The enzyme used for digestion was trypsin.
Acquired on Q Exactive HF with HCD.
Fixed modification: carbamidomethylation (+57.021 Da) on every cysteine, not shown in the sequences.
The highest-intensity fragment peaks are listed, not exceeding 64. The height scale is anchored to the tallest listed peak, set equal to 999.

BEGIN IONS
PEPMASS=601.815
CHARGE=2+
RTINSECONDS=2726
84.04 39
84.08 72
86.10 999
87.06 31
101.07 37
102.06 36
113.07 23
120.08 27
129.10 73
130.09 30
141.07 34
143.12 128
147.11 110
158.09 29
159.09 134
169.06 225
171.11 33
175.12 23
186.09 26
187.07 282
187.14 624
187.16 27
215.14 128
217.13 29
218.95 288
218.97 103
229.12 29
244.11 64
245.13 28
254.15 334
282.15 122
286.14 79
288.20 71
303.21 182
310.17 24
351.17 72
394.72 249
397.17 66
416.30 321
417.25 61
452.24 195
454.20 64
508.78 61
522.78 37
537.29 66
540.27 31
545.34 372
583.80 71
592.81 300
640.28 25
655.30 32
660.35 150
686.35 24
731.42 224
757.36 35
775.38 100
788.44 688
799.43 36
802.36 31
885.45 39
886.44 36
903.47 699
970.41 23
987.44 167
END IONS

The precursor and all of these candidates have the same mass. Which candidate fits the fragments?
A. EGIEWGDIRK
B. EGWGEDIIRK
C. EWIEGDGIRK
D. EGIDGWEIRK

D fits best. Matched ions (b and y): 8 for A, 6 for B, 4 for C and 12 for D.

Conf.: 99%
Peak identities: 147.11 -> y1 | 303.21 -> y2 | 416.30 -> y3 | 545.34 -> y4 | 731.42 -> y5 | 788.44 -> y6 | 394.72 -> y6++ | 903.47 -> y7 | 452.24 -> y7++ | 508.78 -> y8++ | 537.29 -> y9++ | 187.07 -> b2 | 129.10 -> y1-H2O | 130.09 -> y1-NH3 | 885.45 -> y7-H2O | 886.44 -> y7-NH3 | 169.06 -> b2-H2O | 282.15 -> b3-H2O | 397.17 -> b4-H2O | 454.20 -> b5-H2O | 640.28 -> b6-H2O | 102.06 -> a1 | 592.81 -> precursor-H2O++ | 143.12 -> int(GI-CO) | 171.11 -> int(GI) | 229.12 -> int(ID) | 244.11 -> int(GW) | 286.14 -> int(GID) | 84.04 -> E-H2O immonium | 84.08 -> K-NH3 immonium | 86.10 -> L/I immonium | 159.09 -> W immonium